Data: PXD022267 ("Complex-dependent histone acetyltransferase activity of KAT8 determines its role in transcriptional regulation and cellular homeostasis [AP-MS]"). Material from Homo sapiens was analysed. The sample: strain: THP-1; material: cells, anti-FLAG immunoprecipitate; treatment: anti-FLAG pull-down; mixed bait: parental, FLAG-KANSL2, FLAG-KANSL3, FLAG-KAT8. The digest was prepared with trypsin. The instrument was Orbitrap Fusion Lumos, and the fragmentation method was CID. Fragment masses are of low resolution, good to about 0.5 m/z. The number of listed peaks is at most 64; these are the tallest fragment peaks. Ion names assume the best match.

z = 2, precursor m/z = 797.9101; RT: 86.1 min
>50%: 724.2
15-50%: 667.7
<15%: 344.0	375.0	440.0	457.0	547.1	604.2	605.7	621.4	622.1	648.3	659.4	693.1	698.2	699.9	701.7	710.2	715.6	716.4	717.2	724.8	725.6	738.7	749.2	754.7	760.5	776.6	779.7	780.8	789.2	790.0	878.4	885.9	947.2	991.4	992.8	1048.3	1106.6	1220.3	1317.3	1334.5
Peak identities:
604.2 → y5
717.2 → y6 +I
947.2 → y8 +TE
547.1 → b2 +(tmtpro)-EL
878.4 → b5 +TTE
991.4 → b6 +I
1106.6 → b7 +D
1334.5 → b9 +NN
Proposed peptide: (tmtpro)-ELTTEIDNNIE - confident
Modifications: a TMTpro tag on the N-terminus | Chemical formula: C61[13C]7H112N14[15N]2O27 | Bond coverage: 6 of 10 | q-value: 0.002 | Protein match: Keratin, type I cytoskeletal 10 (KRT10, P13645) | Protein positions: 346-356 | Organism: Homo sapiens | Measured neutral mass: 1593.806 Da | Cleavage: one end was not made by the enzyme | Order taken from the database: E1-L2, T4-E5, I10-E11